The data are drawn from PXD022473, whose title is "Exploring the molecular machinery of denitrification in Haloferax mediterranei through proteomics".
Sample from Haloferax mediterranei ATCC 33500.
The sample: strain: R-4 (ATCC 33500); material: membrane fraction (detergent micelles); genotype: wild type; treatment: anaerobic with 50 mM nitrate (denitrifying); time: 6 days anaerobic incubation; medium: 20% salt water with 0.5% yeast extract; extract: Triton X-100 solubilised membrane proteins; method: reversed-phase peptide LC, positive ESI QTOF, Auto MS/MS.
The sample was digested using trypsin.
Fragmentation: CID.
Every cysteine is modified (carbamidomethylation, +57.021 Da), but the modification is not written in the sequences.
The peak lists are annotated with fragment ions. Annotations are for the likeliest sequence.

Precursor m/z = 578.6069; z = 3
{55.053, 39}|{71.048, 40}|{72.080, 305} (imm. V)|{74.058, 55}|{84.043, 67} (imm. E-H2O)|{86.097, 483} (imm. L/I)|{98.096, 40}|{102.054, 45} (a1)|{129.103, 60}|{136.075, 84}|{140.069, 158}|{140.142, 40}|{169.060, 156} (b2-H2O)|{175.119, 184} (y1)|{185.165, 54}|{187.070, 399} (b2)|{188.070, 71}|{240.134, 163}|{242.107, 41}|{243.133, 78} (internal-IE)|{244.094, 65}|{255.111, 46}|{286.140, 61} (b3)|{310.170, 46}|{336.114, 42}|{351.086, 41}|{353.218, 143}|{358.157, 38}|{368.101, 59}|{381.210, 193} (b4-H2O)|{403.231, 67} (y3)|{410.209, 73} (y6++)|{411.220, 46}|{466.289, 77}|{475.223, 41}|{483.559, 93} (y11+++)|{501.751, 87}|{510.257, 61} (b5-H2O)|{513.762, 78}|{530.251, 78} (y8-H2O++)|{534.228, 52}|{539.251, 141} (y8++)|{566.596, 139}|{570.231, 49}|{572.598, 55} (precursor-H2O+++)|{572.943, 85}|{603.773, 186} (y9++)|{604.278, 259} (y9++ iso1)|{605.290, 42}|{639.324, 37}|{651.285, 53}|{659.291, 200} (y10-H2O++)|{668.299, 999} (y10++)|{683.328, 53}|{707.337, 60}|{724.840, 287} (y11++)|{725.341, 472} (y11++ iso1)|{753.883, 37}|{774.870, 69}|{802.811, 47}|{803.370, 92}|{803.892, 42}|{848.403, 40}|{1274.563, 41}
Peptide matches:
* EGVIEEEEREMLDR 99%
Modified residues: none | Precursor mass error: +2.9 ppm | Share of listed intensity explained: 66% | Bond coverage: 8 of 13 | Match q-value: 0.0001 | Order taken from the database: E1-G2, R9-M11, L12-D13